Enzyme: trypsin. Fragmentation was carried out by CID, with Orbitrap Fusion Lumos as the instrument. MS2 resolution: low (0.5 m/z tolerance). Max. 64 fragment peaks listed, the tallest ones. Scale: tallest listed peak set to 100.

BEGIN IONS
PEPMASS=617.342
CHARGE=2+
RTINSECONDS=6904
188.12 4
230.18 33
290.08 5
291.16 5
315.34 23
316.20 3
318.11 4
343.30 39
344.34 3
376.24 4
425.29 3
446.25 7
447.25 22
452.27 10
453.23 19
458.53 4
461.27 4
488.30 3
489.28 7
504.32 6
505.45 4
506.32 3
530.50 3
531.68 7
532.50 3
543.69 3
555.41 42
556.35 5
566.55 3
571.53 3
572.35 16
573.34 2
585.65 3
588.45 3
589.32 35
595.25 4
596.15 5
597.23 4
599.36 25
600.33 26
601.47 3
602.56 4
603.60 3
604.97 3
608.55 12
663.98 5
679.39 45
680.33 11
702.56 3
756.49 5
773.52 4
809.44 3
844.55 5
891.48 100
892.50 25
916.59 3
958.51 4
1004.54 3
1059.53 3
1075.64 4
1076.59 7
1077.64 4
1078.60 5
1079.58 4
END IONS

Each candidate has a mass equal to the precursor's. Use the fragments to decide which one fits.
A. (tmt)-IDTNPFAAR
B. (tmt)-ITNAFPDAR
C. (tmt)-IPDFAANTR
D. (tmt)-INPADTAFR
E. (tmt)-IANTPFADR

C, that is, (tmt)-IPDFAANTR. Matched b and y ions stand at 5 for A, 6 for B, 12 for C, 5 for D and 6 for E.

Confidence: high, 99%
Peak identities: 461.27: y4, 679.39: y6 +FA, 891.48: y8 +PD, 343.30: b1 +(tmt)-I, 555.41: b3 +PD, 702.56: b4 +F, 773.52: b5 +A, 844.55: b6 +A, 958.51: b7 +N, 1059.53: b8 +T, 315.34: a1, 608.55: precursor-H2O^2+, 556.35: b3 isotope, 680.33: y6 isotope, 892.50: y8 isotope